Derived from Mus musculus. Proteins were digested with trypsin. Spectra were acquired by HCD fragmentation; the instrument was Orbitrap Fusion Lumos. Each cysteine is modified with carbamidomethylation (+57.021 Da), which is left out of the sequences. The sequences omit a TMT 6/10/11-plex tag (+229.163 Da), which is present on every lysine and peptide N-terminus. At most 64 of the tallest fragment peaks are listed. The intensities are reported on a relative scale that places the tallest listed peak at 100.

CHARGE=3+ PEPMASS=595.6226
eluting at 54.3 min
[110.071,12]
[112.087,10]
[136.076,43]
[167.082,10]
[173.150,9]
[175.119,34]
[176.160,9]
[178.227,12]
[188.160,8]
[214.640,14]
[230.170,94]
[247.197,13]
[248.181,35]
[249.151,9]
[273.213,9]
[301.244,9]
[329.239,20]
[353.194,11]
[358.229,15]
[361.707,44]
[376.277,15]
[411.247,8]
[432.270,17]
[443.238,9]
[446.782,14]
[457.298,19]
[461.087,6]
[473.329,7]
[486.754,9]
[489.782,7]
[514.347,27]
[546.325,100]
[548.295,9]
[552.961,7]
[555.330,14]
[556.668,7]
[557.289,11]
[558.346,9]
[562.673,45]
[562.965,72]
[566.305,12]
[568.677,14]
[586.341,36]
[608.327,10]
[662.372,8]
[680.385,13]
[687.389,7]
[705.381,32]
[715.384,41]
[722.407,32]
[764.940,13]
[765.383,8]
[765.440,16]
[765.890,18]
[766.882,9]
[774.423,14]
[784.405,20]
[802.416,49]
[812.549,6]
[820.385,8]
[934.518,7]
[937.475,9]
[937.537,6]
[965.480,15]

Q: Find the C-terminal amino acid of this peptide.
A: R, arginine.

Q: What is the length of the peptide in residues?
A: The peptide is 12 residues long.

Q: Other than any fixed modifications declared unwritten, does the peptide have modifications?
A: Yes, it carries phosphorylation on S9.

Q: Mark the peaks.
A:
175.119 → y1
214.640 → y3^2
820.385 → y6
329.239 → b1
457.298 → b2
586.341 → b3
715.384 → b4
802.416 → b5
965.480 → b6
411.247 → y3-NH3
249.151 → y4-H3PO4^2
722.407 → y6-H3PO4
361.707 → y6-H3PO4^2
443.238 → y7-H3PO4^2
486.754 → y8-H3PO4^2
784.405 → b5-H2O
301.244 → a1
558.346 → a3
687.389 → a4
774.423 → a5
562.965 → prec-H3PO4^3
112.087 → imm R-NH3
136.076 → imm Y
230.170 → cleaved tag

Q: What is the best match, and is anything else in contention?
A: VQEESYPQS(+79.97)PRR
Estimated confidence: 0.99